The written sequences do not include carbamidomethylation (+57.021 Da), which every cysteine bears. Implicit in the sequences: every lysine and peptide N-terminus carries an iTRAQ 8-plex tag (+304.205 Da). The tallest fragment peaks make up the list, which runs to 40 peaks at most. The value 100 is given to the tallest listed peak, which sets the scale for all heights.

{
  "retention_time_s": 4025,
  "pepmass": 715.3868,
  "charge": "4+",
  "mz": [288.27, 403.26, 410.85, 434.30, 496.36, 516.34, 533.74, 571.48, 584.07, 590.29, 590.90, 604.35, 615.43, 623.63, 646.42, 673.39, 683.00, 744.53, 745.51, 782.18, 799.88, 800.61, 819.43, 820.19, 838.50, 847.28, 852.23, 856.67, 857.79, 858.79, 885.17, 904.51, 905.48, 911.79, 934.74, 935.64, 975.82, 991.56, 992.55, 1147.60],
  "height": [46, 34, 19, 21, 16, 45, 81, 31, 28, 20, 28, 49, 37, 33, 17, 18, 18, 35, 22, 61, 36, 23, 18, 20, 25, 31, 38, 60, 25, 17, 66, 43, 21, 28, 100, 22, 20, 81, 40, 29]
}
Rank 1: EVASM(ox)AQEKLGVSCEVIDLR (0.99)
Mods: oxidation on M5
Molecular formula: C107[13C]14H208N32[15N]2O40S2
Precursor mass error: +1.5 ppm
Cleavages seen: 15 of 19
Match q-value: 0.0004
From protein: 2-oxoisovalerate dehydrogenase subunit beta, mitochondrial (Bckdhb, P35738)
Observed mass: 2857.518 Da
Peak assignments: 288.27 y2, 403.26 y3, 434.30 b1, 496.36 y8²⁺, 516.34 y4, 584.07 b8²⁺, 604.35 b3, 615.43 y5, 673.39 b4-H2O, 744.53 y6, 745.51 y6+i, 838.50 b5, 847.28 y12²⁺, 856.67 b10²⁺, 885.17 b11²⁺, 904.51 y7, 905.48 y7+i, 911.79 y13²⁺, 934.74 b12²⁺, 975.82 y14²⁺, 991.56 y8, 992.55 y8+i, 1147.60 y10

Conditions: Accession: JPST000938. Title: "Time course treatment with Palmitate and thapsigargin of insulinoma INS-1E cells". The sample material stems from Rattus rattus. Conditions of this sample: material: INS-1E insulinoma cells; strain: INS-1E. Proteins were proteolysed with trypsin. Mass spectrometer: LTQ Orbitrap Velos. Fragmentation method: CID. Expect fragment mass errors of up to 0.5 m/z.